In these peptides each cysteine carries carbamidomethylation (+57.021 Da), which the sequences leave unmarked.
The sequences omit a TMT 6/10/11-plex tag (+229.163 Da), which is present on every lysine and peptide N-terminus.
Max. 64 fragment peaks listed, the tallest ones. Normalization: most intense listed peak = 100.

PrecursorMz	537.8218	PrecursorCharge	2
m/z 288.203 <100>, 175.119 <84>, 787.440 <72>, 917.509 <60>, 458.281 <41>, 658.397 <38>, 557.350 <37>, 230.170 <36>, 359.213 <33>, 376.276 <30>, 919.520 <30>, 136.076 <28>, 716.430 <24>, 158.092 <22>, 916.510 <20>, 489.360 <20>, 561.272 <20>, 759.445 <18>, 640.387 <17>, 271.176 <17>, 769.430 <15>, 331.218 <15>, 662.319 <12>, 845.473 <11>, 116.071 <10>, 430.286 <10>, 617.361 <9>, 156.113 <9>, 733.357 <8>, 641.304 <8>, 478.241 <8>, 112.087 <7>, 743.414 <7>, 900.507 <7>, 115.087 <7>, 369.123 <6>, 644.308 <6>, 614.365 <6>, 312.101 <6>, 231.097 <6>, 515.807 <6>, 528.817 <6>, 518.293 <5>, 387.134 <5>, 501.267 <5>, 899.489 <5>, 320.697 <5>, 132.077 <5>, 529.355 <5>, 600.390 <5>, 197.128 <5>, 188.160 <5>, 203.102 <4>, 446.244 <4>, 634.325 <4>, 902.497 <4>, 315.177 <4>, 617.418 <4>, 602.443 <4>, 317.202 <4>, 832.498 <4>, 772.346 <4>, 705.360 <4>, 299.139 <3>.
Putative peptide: EVVTEIR
ID confidence: almost certain
Modified residues: only the fixed ones | Precursor mass error: +0.6 ppm | Matched intensity: 61% | Bonds covered: 6 of 6 | Observed mass: 1073.629 Da | Residues the ladder does not order: none
Fragment assignments: 175.119 -> y1; 288.203 -> y2; 518.293 -> y4; 617.361 -> y5; 716.430 -> y6; 359.213 -> b1; 458.281 -> b2; 557.350 -> b3; 658.397 -> b4; 787.440 -> b5; 158.092 -> y1-NH3; 271.176 -> y2-NH3; 501.267 -> y4-NH3; 640.387 -> b4-H2O; 769.430 -> b5-H2O; 331.218 -> a1; 430.286 -> a2; 529.355 -> a3; 759.445 -> a5; 528.817 -> p-H2O(2+); 203.102 -> internal TE-CO; 231.097 -> internal TE; 112.087 -> R-NH3 immonium; 230.170 -> intact tag

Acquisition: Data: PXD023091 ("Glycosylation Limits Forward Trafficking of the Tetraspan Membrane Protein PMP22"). Derived from Homo sapiens. Proteins were proteolysed with trypsin. Precursors were fragmented using HCD.